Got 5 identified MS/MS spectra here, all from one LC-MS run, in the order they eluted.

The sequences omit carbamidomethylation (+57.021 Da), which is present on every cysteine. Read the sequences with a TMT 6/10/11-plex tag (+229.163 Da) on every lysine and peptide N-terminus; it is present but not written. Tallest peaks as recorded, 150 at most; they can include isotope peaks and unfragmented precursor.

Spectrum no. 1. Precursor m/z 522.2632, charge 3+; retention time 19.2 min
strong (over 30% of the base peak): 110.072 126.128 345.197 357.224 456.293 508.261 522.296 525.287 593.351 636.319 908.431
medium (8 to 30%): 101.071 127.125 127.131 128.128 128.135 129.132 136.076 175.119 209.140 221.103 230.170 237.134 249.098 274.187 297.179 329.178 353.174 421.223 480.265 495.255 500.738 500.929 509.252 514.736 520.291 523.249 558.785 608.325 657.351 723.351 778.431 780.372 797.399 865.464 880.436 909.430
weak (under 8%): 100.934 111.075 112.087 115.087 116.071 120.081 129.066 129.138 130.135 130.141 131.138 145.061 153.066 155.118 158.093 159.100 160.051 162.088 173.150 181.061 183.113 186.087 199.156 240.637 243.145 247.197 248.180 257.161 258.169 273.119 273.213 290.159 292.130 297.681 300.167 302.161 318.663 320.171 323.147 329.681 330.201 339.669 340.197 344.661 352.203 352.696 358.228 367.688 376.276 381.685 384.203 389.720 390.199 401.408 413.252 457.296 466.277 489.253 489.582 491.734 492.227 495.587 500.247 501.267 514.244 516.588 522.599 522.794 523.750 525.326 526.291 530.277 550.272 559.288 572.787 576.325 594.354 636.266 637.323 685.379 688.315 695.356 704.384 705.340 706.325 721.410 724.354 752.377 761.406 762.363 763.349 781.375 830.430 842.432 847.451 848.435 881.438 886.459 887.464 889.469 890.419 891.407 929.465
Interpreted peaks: 101.071 = imm(Q), 110.072 = imm(H), 111.075 = imm(H) iso1, 112.087 = imm(R-NH3), 126.128 = reporter ion, 127.125 = reporter ion, 127.131 = reporter ion, 128.128 = reporter ion, 128.135 = reporter ion, 129.132 = reporter ion, 129.138 = reporter ion, 130.135 = reporter ion, 130.141 = reporter ion, 131.138 = reporter ion, 136.076 = imm(Y), 145.061 = int. SG, 158.093 = y1-NH3, 175.119 = y1, 186.087 = int. GQ, 209.140 = int. HV-CO, 230.170 = whole tag, 237.134 = int. HV, 257.161 = y2-NH3, 273.119 = int. QSG, 274.187 = y2, 292.130 = int. YQ, 297.179 = y5-CH4SO++, 297.681 = y5-CH4SO++ iso1, 323.147 = int. GQH, 329.178 = y5++, 329.681 = y5++ iso1, 345.197 = b1, 357.224 = y3-CH4SO, 358.228 = y3-CH4SO iso1, 421.223 = y3, 456.293 = y4-CH4SO, 457.296 = y4-CH4SO iso1, 480.265 = a2, 500.929 = prec-CH4SO+++, 501.267 = prec-CH4SO+++ iso1, 508.261 = b2, 514.244 = b7-H2O++, 514.736 = b7-NH3++, 516.588 = prec-NH3+++, 520.291 = y4, 572.787 = b8++, 593.351 = y5-CH4SO, 594.354 = y5-CH4SO iso1, 608.325 = a3, 636.319 = b3, 637.323 = b3 iso1, 657.351 = y5, 695.356 = a4, 705.340 = b4-H2O, 706.325 = b4-NH3, 721.410 = y6-CH4SO, 723.351 = b4, 724.354 = b4 iso1, 752.377 = a5, 762.363 = b5-H2O, 763.349 = b5-NH3, 778.431 = y7-CH4SO, 780.372 = b5, 781.375 = b5 iso1, 842.432 = y7, 865.464 = y8-CH4SO, 880.436 = a6, 881.438 = a6 iso1, 890.419 = b6-H2O, 891.407 = b6-NH3, 908.431 = b6, 909.430 = b6 iso1, 929.465 = y8
Sequence: DYQSGQHVM(ox)VR
How sure: 99%
Backbone bonds with an ion: 10 of 10; Species: Rattus norvegicus

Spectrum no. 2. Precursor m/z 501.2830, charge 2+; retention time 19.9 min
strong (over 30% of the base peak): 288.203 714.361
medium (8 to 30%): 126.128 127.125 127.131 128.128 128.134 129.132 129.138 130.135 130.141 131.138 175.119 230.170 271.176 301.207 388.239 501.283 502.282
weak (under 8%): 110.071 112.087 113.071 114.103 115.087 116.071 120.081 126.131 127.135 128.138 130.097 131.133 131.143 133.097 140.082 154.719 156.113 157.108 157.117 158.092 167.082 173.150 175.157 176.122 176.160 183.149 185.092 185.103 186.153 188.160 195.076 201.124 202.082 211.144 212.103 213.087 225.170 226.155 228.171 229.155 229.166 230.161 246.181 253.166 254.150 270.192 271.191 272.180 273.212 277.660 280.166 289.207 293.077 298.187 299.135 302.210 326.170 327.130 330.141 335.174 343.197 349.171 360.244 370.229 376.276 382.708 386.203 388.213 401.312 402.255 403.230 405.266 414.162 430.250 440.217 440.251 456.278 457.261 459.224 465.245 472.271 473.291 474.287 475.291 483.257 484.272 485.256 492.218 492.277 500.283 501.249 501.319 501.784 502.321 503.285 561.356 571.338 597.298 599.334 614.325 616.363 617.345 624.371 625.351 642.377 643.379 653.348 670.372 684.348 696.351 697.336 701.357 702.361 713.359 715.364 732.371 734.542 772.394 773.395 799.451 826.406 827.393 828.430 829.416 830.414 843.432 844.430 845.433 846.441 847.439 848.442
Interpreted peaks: 112.087 = imm(R-NH3), 126.128 = reporter ion, 126.131 = reporter ion, 127.125 = reporter ion, 127.131 = reporter ion, 127.135 = reporter ion, 128.128 = reporter ion, 128.134 = reporter ion, 128.138 = reporter ion, 129.132 = reporter ion, 129.138 = reporter ion, 130.135 = reporter ion, 130.141 = reporter ion, 131.133 = reporter ion, 131.138 = reporter ion, 131.143 = reporter ion, 157.108 = y1-H2O, 158.092 = y1-NH3, 175.119 = y1, 176.122 = y1 iso1, 185.092 = int. PD-CO, 202.082 = int. SN, 212.103 = int. NP, 213.087 = int. PD, 230.170 = whole tag, 270.192 = y2-H2O, 271.176 = y2-NH3, 272.180 = y2-NH3 iso1, 273.212 = a1, 288.203 = y2, 289.207 = y2 iso1, 299.135 = int. SNP, 301.207 = b1, 302.210 = b1 iso1, 326.170 = int. PDL, 327.130 = int. NPD, 360.244 = a2, 370.229 = b2-H2O, 386.203 = y3-NH3, 388.239 = b2, 403.230 = y3, 414.162 = int. SNPD, 440.217 = int. NPDL, 474.287 = a3, 475.291 = a3 iso1, 483.257 = y4-NH3, 484.272 = b3-H2O, 485.256 = b3-NH3, 492.277 = prec-H2O++, 501.283 = prec++, 501.784 = prec++ iso1, 571.338 = a4, 597.298 = y5-NH3, 599.334 = b4, 614.325 = y5, 696.351 = b5-H2O, 697.336 = b5-NH3, 701.357 = y6, 702.361 = y6 iso1, 714.361 = b5, 715.364 = b5 iso1
Sequence: ASNPDLR
How sure: 98%
Backbone bonds with an ion: 5 of 6

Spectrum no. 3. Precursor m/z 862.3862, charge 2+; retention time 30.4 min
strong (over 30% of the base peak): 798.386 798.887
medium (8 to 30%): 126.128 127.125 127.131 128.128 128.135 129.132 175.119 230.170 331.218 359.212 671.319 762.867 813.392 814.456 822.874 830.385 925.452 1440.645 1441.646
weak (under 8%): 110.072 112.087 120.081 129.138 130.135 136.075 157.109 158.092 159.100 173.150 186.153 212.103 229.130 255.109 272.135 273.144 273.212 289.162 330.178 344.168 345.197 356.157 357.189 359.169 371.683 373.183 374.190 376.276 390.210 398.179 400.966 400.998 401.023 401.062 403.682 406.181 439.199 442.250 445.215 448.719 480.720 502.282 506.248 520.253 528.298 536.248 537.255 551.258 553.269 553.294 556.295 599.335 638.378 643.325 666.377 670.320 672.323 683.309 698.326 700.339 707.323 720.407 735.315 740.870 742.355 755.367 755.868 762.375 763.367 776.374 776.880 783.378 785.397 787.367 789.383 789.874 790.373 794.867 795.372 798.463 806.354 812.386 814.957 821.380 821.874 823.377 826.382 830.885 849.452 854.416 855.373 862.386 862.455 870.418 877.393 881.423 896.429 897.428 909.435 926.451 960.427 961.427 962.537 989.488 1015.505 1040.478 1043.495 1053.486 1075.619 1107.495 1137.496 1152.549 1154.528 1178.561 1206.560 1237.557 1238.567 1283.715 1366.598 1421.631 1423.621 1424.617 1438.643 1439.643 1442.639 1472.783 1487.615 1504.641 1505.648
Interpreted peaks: 112.087 = imm(R-NH3), 120.081 = imm(F), 126.128 = reporter ion, 127.125 = reporter ion, 127.131 = reporter ion, 128.128 = reporter ion, 128.135 = reporter ion, 129.132 = reporter ion, 129.138 = reporter ion, 130.135 = reporter ion, 136.075 = imm(Y), 157.109 = y1-H2O, 158.092 = y1-NH3, 175.119 = y1, 230.170 = whole tag, 272.135 = y2-NH3, 289.162 = y2, 331.218 = a1, 359.212 = b1, 373.183 = y3-NH3, 390.210 = y3, 442.250 = b2-CH4SO, 506.248 = b2, 536.248 = y4-NH3, 537.255 = y4-NH3 iso1, 553.269 = y4, 556.295 = b3-CH4SO, 671.319 = b4-CH4SO, 672.323 = b4-CH4SO iso1, 683.309 = y5-NH3, 700.339 = y5, 707.323 = a4, 735.315 = b4, 742.355 = b5-CH4SO, 783.378 = y6-CH4SO, 806.354 = b5, 813.392 = b6-CH4SO, 830.385 = prec-CH4SO++, 830.885 = prec-CH4SO++ iso1, 854.416 = y7-CH4SO, 862.386 = prec++, 877.393 = b6, 925.452 = y8-CH4SO, 926.451 = y8-CH4SO iso1, 960.427 = b7-CH4SO, 961.427 = b7-CH4SO iso1, 1040.478 = y9-CH4SO, 1107.495 = b8-CH4SO, 1154.528 = y10-CH4SO
Sequence: EM(ox)NDAAM(ox)FYTNR
How sure: 99%
Backbone bonds with an ion: 10 of 11; Species: Rattus norvegicus

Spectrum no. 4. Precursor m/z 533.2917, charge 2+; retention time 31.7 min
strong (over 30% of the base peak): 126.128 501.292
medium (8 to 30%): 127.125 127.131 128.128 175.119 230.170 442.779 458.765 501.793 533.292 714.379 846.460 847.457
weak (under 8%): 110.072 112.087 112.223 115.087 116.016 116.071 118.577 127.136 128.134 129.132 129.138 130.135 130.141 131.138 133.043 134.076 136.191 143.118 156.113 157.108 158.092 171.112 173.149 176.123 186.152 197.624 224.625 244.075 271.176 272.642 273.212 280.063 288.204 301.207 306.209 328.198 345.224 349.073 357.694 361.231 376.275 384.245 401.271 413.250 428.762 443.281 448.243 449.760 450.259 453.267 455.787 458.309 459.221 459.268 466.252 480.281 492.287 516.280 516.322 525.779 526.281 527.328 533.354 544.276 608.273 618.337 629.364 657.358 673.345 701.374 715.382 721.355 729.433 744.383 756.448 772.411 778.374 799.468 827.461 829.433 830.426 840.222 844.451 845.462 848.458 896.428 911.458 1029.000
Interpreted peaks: 112.087 = imm(R-NH3), 126.128 = reporter ion, 127.125 = reporter ion, 127.131 = reporter ion, 127.136 = reporter ion, 128.128 = reporter ion, 128.134 = reporter ion, 129.132 = reporter ion, 129.138 = reporter ion, 130.135 = reporter ion, 130.141 = reporter ion, 131.138 = reporter ion, 133.043 = imm(C(cam)), 157.108 = y1-H2O, 158.092 = y1-NH3, 175.119 = y1, 176.123 = y1 iso1, 230.170 = whole tag, 271.176 = y2-NH3, 273.212 = a1, 288.204 = y2, 301.207 = b1, 328.198 = y3-NH3, 345.224 = y3, 384.245 = b2-CH4SO, 448.243 = b2, 458.309 = y4, 501.292 = prec-CH4SO++, 501.793 = prec-CH4SO++ iso1, 533.292 = prec++, 544.276 = b3-CH4SO, 608.273 = b3, 618.337 = y5, 657.358 = b4-CH4SO, 701.374 = y6-CH4SO, 714.379 = b5-CH4SO, 715.382 = b5-CH4SO iso1, 721.355 = b4, 778.374 = b5, 827.461 = b6-CH4SO
Sequence: AM(ox)CIGLR
How sure: 90%
Backbone bonds with an ion: 6 of 6; Species: Rattus norvegicus

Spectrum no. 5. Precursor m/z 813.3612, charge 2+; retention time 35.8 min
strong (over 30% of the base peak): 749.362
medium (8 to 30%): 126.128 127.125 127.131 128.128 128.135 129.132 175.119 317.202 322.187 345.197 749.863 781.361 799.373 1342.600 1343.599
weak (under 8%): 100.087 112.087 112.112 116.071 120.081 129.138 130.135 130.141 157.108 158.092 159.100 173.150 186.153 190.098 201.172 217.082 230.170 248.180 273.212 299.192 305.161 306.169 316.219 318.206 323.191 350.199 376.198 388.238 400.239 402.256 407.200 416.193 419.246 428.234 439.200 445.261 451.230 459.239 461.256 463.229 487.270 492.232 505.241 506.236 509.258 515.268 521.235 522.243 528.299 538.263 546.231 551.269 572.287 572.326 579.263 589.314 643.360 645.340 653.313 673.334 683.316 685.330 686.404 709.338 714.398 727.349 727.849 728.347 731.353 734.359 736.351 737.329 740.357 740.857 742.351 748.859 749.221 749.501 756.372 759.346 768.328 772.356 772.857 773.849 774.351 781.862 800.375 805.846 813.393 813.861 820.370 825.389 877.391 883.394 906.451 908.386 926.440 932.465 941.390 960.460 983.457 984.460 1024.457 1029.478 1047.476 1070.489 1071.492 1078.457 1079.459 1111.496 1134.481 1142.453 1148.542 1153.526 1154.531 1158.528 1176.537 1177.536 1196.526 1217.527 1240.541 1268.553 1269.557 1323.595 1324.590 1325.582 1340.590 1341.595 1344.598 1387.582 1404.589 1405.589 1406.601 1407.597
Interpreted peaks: 112.087 = imm(R-NH3), 120.081 = imm(F), 126.128 = reporter ion, 127.125 = reporter ion, 127.131 = reporter ion, 128.128 = reporter ion, 128.135 = reporter ion, 129.132 = reporter ion, 129.138 = reporter ion, 130.135 = reporter ion, 130.141 = reporter ion, 157.108 = y1-H2O, 158.092 = y1-NH3, 175.119 = y1, 230.170 = whole tag, 305.161 = y2-NH3, 317.202 = a1, 318.206 = a1 iso1, 322.187 = y2, 323.191 = y2 iso1, 345.197 = b1, 428.234 = b2-CH4SO, 451.230 = y3, 492.232 = b2, 515.268 = b3-CH4SO, 521.235 = y4-NH3, 522.243 = y4-NH3 iso1, 538.263 = y4, 551.269 = a3, 572.287 = b4-CH4SO, 579.263 = b3, 673.334 = b5-CH4SO, 685.330 = y5, 709.338 = a5, 737.329 = b5, 742.351 = y6, 781.361 = prec-CH4SO++, 781.862 = prec-CH4SO++ iso1, 820.370 = b6-CH4SO, 825.389 = y7-CH4SO, 877.391 = b7-CH4SO, 926.440 = y8-CH4SO, 941.390 = b7, 983.457 = y9-CH4SO, 984.460 = y9-CH4SO iso1, 1024.457 = b8-CH4SO, 1070.489 = y10-CH4SO, 1071.492 = y10-CH4SO iso1, 1111.496 = b9-CH4SO, 1134.481 = y10, 1217.527 = y11-CH4SO, 1240.541 = b10-CH4SO
Sequence: DM(ox)SGTM(ox)GFSEFR
How sure: 99%
Backbone bonds with an ion: 10 of 11; Species: Rattus norvegicus

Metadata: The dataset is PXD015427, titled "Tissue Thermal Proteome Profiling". The material is from Rattus norvegicus. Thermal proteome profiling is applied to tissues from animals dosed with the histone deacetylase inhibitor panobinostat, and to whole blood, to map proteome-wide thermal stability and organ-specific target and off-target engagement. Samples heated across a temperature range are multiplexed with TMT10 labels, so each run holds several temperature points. Heated tissue or blood lysates processed with modified SP3, trypsin digestion, TMT10 labelling; shotgun LC-MS/MS on Q Exactive and Orbitrap Fusion Lumos. Proteins were digested with trypsin. The fragmentation method was HCD.